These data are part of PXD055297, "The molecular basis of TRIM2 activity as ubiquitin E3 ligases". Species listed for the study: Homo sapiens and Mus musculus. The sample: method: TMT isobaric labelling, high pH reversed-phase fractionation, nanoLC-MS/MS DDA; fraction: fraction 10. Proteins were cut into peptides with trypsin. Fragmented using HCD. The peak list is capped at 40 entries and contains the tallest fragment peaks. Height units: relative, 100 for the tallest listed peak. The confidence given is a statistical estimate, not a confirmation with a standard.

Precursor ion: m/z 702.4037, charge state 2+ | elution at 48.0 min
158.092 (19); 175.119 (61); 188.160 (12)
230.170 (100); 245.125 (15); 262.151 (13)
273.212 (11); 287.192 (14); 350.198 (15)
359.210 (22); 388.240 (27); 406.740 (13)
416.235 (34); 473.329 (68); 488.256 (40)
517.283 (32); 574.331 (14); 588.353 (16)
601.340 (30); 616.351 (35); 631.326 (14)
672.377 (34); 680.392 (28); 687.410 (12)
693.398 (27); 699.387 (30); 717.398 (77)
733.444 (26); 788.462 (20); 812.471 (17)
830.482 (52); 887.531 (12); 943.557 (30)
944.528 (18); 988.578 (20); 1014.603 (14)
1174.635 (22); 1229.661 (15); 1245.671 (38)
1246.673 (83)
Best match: [+229.1629]-GETVTILAQSR (99%)
PTMs: a TMT 6/10/11-plex tag on the N-terminus
Theoretical neutral mass: 1402.7983 Da
Precursor mass error: -3.9 ppm
Matched intensity: 59%
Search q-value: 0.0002
From protein: Tight junction protein 2 (Tjp2, Q9Z0U1)
Observed mass: 1402.793 Da
Residues the ladder does not order: none
Assigned peaks:
158.09  y1-17
175.12  y1
230.17  cleaved tag
245.13  y2-17
262.15  y2
287.19  b1
388.24  a2
416.24  b2
517.28  b3
574.33  y5
588.35  a4
616.35  b4
687.41  y6
693.40  prec-18^2
699.39  b5-18
717.40  b5
788.46  y7
812.47  b6-18
830.48  b6
887.53  y8
943.56  b7
988.58  y9
1014.60  b8